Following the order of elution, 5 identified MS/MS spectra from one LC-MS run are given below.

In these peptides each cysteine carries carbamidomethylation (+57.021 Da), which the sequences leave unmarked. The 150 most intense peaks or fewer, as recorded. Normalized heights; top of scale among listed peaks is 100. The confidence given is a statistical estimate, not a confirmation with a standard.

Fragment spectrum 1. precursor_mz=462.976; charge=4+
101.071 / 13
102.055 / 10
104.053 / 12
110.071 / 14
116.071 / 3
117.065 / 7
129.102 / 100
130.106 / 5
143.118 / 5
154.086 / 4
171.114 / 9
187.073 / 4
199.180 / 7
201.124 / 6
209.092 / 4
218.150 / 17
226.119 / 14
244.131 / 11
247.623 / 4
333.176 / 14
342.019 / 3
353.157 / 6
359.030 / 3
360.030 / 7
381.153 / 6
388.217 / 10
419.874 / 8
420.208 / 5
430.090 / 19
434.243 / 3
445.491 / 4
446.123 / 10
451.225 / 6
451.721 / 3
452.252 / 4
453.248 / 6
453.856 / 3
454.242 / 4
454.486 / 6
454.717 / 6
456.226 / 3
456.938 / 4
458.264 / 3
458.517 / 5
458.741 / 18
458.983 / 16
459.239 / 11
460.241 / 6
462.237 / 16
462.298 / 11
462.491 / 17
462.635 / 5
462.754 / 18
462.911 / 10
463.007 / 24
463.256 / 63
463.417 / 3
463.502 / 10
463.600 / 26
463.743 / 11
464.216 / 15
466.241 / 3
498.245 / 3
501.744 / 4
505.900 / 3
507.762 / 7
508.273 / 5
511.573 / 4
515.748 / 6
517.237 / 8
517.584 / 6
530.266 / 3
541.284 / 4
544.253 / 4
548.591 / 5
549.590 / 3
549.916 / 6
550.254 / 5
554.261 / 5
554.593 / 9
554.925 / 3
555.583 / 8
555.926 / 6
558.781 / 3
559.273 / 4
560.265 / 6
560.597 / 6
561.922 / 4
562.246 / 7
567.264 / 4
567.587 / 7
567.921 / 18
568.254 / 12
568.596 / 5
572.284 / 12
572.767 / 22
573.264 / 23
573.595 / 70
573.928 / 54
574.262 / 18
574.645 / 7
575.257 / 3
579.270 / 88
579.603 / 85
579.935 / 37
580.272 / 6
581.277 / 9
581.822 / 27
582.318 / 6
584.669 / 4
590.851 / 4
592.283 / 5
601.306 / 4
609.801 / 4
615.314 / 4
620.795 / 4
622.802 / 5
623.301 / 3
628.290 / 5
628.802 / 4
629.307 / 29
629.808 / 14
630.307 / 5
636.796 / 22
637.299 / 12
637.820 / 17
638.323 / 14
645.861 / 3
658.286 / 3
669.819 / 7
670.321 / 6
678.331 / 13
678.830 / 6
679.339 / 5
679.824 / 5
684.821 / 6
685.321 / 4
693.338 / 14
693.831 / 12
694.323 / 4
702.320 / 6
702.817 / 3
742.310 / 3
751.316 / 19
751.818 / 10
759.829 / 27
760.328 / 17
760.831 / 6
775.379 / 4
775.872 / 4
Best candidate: LGEGHHRVQENQMDKA
P(correct): 0.99
Share of listed intensity explained: 30%; Cleavages seen: 12 of 15; Observed mass: 1847.875 Da
Ions assigned:
mz,ion
218.150,y2
333.176,y3
592.283,y5
609.801,y10++
678.331,y11++
498.245,y12+++
775.379,y13++
560.265,y14+++
579.270,y15+++
171.114,b2
247.623,b5++
507.762,b9++
572.284,b10++
629.307,b11++
419.874,b11+++
693.338,b12++
201.124,y2-NH3
575.257,y5-NH3
669.819,y11-NH3++
620.795,b11-NH3++
684.821,b12-NH3++
143.118,a2
381.153,internal-GEGH
101.071,immonium Q
102.055,immonium E
104.053,immonium M
110.071,immonium H
420.208,b11+++ iso1
560.597,y14+++ iso1
579.603,y15+++ iso1
579.935,y15+++ iso2
580.272,y15+++ iso3
629.808,b11++ iso1
630.307,b11++ iso2
670.321,y11-NH3++ iso1
678.830,y11++ iso1
685.321,b12-NH3++ iso1

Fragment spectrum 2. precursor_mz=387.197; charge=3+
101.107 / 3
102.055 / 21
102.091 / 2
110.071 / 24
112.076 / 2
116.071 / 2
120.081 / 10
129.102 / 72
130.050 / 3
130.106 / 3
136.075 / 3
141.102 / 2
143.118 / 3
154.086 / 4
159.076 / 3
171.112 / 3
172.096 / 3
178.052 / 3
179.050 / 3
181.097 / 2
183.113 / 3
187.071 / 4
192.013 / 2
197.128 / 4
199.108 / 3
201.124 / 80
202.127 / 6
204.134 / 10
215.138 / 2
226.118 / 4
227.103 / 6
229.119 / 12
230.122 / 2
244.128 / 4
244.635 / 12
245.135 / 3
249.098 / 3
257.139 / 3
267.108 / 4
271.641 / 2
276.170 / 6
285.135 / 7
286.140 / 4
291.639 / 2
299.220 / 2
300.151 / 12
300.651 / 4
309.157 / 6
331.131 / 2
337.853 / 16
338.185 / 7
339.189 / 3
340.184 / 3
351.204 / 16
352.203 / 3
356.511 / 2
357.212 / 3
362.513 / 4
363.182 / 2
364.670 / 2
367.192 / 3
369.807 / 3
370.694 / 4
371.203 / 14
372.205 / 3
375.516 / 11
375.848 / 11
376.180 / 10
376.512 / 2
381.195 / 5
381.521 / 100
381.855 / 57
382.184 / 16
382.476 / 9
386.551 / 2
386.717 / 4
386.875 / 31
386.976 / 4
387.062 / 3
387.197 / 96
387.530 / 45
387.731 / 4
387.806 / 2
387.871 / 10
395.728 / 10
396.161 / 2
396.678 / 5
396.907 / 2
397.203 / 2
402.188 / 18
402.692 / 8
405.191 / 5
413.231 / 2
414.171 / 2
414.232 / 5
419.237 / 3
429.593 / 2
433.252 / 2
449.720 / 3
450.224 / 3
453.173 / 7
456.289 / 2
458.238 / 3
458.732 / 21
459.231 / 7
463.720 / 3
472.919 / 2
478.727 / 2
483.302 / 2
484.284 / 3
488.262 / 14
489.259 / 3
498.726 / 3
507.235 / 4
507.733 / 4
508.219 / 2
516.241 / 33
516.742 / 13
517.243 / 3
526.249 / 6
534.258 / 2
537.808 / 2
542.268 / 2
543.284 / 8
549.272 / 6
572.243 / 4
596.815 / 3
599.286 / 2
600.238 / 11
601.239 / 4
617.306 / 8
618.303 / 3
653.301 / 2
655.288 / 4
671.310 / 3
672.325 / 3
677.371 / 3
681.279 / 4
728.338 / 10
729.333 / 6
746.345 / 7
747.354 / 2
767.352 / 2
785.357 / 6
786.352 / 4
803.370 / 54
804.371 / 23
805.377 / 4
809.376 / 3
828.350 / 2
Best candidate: KDLGEEHFKG
P(correct): 0.99
Share of listed intensity explained: 68%; Cleavages seen: 8 of 9; Observed mass: 1158.569 Da
Ions assigned:
mz,ion
204.134,y2
351.204,y3
488.262,y4
244.635,y4++
617.306,y5
309.157,y5++
746.345,y6
803.370,y7
402.188,y7++
458.732,y8++
516.241,y9++
244.128,b2
357.212,b3
414.232,b4
543.284,b5
672.325,b6
809.376,b7
405.191,b7++
478.727,b8++
599.286,y5-H2O
300.151,y5-H2O++
728.338,y6-H2O
364.670,y6-H2O++
785.357,y7-H2O
449.720,y8-H2O++
507.235,y9-H2O++
226.118,b2-H2O
227.103,b2-NH3
340.184,b3-NH3
397.203,b4-NH3
199.108,b4-NH3++
526.249,b5-NH3
655.288,b6-NH3
396.678,b7-NH3++
534.258,b9-NH3++
101.107,a1
381.195,prec-H2O+++
381.521,prec-NH3+++
387.197,prec+++
143.118,internal-LG-CO
159.076,internal-GE-CO
171.112,internal-LG
187.071,internal-GE
201.124,internal-DL-CO
229.119,internal-DL
249.098,internal-EH-H2O
257.139,internal-HF-CO
267.108,internal-EH
276.170,internal-FK
285.135,internal-HF
286.140,internal-DLG
413.231,internal-HFK
453.173,internal-GEEH
102.055,immonium E
110.071,immonium H
120.081,immonium F
202.127,internal-DL-CO iso1
230.122,internal-DL iso1
245.135,y4++ iso1
300.651,y5-H2O++ iso1
381.855,prec-NH3+++ iso1
387.530,prec+++ iso1
402.692,y7++ iso1
450.224,y8-H2O++ iso1
459.231,y8++ iso1
507.733,y9-H2O++ iso1
516.742,y9++ iso1
517.243,y9++ iso2
618.303,y5 iso1
747.354,y6 iso1
804.371,y7 iso1
805.377,y7 iso2

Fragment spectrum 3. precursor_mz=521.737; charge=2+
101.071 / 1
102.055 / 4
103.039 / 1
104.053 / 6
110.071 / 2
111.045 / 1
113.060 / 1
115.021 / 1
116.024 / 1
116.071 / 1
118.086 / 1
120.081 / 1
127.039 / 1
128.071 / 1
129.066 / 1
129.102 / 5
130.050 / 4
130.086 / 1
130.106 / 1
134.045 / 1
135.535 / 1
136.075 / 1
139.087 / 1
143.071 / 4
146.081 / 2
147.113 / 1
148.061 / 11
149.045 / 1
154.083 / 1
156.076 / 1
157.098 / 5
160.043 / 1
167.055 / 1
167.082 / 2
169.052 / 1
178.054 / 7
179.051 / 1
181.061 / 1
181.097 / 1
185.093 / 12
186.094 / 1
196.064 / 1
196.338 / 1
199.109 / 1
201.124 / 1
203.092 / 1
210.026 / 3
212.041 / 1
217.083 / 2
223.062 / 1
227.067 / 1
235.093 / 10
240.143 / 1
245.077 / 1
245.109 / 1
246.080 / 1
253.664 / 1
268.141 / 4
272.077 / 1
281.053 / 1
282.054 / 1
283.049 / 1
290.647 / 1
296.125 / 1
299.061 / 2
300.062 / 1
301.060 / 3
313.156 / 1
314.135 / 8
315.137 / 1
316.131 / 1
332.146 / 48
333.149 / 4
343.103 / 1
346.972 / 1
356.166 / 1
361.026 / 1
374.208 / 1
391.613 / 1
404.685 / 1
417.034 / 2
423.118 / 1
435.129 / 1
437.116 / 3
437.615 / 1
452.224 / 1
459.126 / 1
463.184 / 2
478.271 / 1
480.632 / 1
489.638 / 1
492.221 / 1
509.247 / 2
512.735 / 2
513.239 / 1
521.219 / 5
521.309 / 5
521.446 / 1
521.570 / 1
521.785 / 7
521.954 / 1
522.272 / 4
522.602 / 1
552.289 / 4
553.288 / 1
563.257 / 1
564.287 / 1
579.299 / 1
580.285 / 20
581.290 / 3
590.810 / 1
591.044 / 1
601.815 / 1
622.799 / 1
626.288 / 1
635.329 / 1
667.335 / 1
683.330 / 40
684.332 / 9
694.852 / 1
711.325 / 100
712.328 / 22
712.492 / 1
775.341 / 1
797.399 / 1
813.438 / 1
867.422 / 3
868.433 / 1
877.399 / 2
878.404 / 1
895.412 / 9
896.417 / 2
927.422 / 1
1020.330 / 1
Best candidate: [Gln->pyro-Glu]-QRPSGAMPSE
P(correct): 0.99
Share of listed intensity explained: 76%; Cleavages seen: 7 of 9; Observed mass: 1041.459 Da
Ions assigned:
mz,ion
148.061,y1
235.093,y2
332.146,y3
463.184,y4
268.141,b2
452.224,b4
509.247,b5
580.285,b6
290.647,b6++
711.325,b7
356.166,b7++
895.412,b9
130.050,y1-H2O
217.083,y2-H2O
314.135,y3-H2O
492.221,b5-NH3
563.257,b6-NH3
877.399,b9-H2O
240.143,a2
552.289,a6
683.330,a7
512.735,prec-H2O++
129.066,internal-GA
157.098,internal-PS-CO
167.082,internal-PS-H2O
185.093,internal-PS
316.131,internal-MPS
101.071,immonium Q
102.055,immonium E
104.053,immonium M
186.094,internal-PS iso1
315.137,y3-H2O iso1
333.149,y3 iso1
513.239,prec-H2O++ iso1
553.288,a6 iso1
581.290,b6 iso1
684.332,a7 iso1
712.328,b7 iso1
878.404,b9-H2O iso1
896.417,b9 iso1

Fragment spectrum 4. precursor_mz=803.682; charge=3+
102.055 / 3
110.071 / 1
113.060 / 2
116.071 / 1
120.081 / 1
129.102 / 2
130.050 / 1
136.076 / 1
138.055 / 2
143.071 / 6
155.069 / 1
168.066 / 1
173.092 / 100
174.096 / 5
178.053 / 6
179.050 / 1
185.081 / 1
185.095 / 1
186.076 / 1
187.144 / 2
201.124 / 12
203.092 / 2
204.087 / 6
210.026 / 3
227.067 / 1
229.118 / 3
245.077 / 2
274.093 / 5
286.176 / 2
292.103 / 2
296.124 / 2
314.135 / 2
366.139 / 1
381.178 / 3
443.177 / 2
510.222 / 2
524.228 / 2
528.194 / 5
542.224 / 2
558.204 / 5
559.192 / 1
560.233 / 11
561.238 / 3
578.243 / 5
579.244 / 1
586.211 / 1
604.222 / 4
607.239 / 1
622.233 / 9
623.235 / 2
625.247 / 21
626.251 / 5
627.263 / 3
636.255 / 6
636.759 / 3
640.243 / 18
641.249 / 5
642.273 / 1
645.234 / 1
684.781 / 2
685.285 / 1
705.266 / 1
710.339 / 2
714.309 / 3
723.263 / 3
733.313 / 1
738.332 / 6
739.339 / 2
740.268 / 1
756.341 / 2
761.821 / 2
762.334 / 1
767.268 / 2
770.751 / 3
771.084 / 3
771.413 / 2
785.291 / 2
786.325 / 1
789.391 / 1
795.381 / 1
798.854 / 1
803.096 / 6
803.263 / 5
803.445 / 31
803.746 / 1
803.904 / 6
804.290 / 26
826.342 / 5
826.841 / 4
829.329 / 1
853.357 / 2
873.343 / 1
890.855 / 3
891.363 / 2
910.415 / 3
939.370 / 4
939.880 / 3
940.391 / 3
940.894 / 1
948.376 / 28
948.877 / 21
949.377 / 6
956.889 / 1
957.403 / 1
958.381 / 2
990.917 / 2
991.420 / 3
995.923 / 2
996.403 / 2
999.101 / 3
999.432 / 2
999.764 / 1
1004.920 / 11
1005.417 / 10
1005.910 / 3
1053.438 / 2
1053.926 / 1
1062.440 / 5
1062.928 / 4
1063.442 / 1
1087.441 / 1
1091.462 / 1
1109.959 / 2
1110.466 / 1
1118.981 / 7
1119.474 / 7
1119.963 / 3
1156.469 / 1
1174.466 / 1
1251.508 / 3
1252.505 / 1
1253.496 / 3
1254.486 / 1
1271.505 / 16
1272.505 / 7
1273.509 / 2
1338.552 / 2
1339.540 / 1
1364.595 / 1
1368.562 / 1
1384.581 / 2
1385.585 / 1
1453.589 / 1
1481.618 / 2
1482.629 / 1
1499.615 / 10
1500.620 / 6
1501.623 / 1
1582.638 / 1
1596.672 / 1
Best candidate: DLPSEEDSPREEDPPGEEDLPG
P(correct): 0.90
Share of listed intensity explained: 38%; Cleavages seen: 9 of 21; Observed mass: 2408.024 Da
Ions assigned:
mz,ion
173.092,y2
286.176,y3
910.415,y9
229.118,b2
786.325,b7
873.343,b8
1384.581,b12
1499.615,b13
1596.672,b14
1004.920,b18++
1062.440,b19++
1118.981,b20++
524.228,b5-H2O
1481.618,b13-H2O
995.923,b18-H2O++
996.403,b18-NH3++
1053.438,b19-H2O++
1053.926,b19-NH3++
1109.959,b20-H2O++
201.124,a2
296.124,internal-PSE-H2O
314.135,internal-PSE
381.178,internal-PPGE
443.177,internal-PSEE
510.222,internal-PPGEE
528.194,internal-PGEED
558.204,internal-PSEED
625.247,internal-PPGEED
645.234,internal-PSEEDS
102.055,immonium E
174.096,y2 iso1
626.251,internal-PPGEED iso1
1005.417,b18++ iso1
1110.466,b20-H2O++ iso1
1119.474,b20++ iso1
1385.585,b12 iso1
1482.629,b13-H2O iso1
1500.620,b13 iso1
1501.623,b13 iso2

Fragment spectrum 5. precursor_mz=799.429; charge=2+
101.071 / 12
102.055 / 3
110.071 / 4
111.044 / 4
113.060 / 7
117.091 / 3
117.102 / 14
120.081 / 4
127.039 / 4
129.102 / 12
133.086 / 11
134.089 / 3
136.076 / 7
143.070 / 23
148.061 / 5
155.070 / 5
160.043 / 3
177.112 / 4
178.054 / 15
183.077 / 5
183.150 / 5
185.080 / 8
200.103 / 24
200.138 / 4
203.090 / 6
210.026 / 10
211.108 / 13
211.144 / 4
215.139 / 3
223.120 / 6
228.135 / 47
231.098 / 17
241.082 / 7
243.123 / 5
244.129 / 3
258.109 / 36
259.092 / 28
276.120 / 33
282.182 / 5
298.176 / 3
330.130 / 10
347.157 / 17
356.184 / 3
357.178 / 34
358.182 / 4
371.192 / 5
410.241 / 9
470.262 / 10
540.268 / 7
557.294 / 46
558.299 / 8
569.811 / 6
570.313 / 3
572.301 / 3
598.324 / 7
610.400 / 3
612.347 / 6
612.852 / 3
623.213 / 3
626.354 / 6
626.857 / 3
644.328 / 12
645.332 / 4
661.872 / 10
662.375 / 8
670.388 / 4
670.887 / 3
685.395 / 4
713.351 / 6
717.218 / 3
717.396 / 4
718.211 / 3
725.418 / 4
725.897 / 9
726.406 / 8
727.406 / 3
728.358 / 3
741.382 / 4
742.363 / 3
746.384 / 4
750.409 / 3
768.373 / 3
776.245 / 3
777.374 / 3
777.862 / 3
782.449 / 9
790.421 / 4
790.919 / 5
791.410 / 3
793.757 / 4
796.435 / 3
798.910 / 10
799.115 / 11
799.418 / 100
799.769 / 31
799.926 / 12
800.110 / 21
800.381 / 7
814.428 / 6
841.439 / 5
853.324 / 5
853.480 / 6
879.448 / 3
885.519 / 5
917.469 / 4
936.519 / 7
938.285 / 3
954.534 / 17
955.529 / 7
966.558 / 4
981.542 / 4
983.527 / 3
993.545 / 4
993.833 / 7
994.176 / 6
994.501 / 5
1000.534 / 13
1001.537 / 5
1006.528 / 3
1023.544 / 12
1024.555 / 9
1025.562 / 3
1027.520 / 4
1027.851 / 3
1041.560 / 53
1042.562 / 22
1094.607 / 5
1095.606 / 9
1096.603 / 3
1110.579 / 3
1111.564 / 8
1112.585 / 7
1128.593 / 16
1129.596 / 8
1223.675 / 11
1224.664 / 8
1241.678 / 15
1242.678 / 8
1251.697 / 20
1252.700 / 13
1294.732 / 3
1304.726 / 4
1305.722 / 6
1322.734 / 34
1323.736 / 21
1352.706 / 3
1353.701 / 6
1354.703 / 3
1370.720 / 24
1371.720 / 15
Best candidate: VQELQDKLSPLAQE
P(correct): 0.99
Share of listed intensity explained: 59%; Cleavages seen: 12 of 13; Observed mass: 1596.843 Da
Ions assigned:
mz,ion
148.061,y1
276.120,y2
347.157,y3
557.294,y5
644.328,y6
1000.534,y9
1128.593,y10
1241.678,y11
1370.720,y12
228.135,b2
357.178,b3
470.262,b4
598.324,b5
713.351,b6
841.439,b7
954.534,b8
1041.560,b9
569.811,b10++
1251.697,b11
626.354,b11++
1322.734,b12
661.872,b12++
725.897,b13++
258.109,y2-H2O
259.092,y2-NH3
330.130,y3-NH3
540.268,y5-NH3
1110.579,y10-H2O
1111.564,y10-NH3
1223.675,y11-H2O
1352.706,y12-H2O
1353.701,y12-NH3
741.382,y13-NH3++
211.108,b2-NH3
936.519,b8-H2O
1023.544,b9-H2O
1304.726,b12-H2O
200.138,a2
1294.732,a12
790.421,prec-H2O++
790.919,prec-NH3++
183.150,internal-PL-CO
200.103,internal-AQ
211.144,internal-PL
244.129,internal-DK
282.182,internal-PLA
298.176,internal-LSP
371.192,internal-QEL
410.241,internal-PLAQ
101.071,immonium Q
102.055,immonium E
358.182,b3 iso1
558.299,y5 iso1
570.313,b10++ iso1
626.857,b11++ iso1
645.332,y6 iso1
662.375,b12++ iso1
955.529,b8 iso1
1001.537,y9 iso1
1024.555,b9-H2O iso1
1025.562,b9-H2O iso2
1042.562,b9 iso1
1129.596,y10 iso1
1242.678,y11 iso1
1252.700,b11 iso1
1305.722,b12-H2O iso1
1323.736,b12 iso1
1354.703,y12-NH3 iso1
1371.720,y12 iso1

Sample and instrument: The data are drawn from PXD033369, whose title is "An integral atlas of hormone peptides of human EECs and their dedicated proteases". The specimen is from Homo sapiens. These are peptides measured without any protease digest. Tandem mass spectra were obtained on Orbitrap Exploris 480.